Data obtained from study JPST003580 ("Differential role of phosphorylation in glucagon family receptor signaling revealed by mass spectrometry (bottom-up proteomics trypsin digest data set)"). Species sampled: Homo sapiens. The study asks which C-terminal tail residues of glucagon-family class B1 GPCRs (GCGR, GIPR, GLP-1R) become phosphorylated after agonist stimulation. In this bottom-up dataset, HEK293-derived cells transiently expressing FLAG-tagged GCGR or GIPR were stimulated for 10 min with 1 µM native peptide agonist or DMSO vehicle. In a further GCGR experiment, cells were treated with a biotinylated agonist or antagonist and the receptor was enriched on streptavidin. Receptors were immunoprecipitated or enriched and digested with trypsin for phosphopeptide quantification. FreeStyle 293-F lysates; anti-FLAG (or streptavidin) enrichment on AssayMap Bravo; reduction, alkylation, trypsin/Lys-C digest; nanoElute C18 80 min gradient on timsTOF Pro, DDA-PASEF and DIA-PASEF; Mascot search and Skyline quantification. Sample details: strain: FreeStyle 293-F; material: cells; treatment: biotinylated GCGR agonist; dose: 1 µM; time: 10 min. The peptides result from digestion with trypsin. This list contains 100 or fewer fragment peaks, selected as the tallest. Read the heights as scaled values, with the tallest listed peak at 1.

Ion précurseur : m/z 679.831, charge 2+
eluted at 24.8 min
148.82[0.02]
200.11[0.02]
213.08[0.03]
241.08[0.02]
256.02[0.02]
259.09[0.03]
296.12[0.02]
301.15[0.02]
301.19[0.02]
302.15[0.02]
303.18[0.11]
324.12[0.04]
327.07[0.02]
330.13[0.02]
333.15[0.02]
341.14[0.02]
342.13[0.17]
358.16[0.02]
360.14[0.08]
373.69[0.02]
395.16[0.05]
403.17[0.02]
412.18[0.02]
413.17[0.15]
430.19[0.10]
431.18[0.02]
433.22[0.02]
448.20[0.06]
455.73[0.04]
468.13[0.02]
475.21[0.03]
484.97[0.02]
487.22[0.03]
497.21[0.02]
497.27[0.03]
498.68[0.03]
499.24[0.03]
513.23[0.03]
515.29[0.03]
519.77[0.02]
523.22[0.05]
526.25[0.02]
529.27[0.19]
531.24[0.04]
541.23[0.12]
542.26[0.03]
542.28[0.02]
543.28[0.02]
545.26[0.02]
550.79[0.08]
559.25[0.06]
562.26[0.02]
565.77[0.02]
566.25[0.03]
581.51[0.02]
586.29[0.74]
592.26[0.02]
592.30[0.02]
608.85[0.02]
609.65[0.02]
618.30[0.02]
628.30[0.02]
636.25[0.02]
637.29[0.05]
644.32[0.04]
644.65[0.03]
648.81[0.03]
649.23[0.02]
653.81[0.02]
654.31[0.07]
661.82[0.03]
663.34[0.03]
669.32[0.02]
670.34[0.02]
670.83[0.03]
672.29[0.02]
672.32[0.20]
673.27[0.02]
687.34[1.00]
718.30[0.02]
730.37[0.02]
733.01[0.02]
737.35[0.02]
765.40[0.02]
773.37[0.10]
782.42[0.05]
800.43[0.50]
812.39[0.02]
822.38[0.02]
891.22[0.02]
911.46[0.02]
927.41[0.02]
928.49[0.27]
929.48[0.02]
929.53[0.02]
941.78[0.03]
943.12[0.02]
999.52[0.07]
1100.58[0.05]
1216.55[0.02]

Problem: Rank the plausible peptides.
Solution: EETAQLTGPEAGR - 99%

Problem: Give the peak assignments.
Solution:
y7	687.34
y6	586.29
y8	800.43
y9	928.49
b6	672.32
y5	529.27
b3-H2O	342.13
b4-H2O	413.17
b5-H2O	541.23
y3	303.18
int(ETAQ)	430.19
b7	773.37
y11^2+	550.79
b3	360.14
b6-H2O	654.31
y10	999.52
y11	1100.58
y8-H2O	782.42
a6	644.32
y9-H2O^2+	455.73
b2	259.09
parent-H2O^2+	670.83
y9-NH3	911.46
b4	431.18
y11-NH3^2+	542.28
b2-H2O	241.08
y7-H2O	669.32
b8-H2O	812.39

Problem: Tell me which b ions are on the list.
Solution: b2, b3, b4, b6 and b7.

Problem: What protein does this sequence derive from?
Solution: Protein PRRC2A (PRRC2A, P48634), residues 888 to 900.